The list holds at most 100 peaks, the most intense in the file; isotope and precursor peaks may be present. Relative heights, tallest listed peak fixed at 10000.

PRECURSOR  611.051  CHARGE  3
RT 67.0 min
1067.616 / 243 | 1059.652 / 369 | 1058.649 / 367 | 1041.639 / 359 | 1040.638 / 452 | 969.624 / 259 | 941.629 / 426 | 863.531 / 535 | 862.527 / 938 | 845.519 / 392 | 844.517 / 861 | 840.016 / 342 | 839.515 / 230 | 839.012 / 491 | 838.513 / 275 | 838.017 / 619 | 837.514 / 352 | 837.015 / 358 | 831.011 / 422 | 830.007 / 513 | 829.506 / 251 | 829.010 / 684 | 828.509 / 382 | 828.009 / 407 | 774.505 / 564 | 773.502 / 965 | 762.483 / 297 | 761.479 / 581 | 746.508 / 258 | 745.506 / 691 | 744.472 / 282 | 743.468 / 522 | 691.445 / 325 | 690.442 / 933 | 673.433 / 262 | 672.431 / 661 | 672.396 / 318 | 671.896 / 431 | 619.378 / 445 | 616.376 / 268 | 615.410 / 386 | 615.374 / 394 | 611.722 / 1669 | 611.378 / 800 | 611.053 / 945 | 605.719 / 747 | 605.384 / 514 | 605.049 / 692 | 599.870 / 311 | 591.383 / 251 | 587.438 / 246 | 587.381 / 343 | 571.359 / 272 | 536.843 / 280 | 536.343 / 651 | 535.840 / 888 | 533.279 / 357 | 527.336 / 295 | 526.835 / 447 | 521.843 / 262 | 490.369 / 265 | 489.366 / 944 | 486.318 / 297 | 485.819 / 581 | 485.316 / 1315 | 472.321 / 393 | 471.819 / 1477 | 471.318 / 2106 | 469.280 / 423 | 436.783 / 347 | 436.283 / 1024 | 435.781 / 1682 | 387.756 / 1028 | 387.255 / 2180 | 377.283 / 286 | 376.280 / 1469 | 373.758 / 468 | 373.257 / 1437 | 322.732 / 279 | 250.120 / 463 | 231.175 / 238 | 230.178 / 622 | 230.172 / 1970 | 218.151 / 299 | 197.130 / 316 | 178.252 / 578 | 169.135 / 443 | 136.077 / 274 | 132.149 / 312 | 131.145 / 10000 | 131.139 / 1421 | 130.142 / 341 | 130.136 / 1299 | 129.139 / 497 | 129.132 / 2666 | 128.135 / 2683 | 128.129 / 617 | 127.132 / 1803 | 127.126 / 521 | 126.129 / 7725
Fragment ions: -
Top hit: not identified
Precursor neutral mass: 1830.131 Da

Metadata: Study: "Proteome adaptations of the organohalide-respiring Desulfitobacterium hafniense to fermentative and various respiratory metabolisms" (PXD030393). Organism(s): Desulfitobacterium hafniense DCB-2. Experimental condition: strain: DCB-2; material: cells; extract: OFF-Gel peptide fraction; fraction: 11. The peptides result from digestion with trypsin. Run on Orbitrap Fusion Lumos, fragmented with HCD.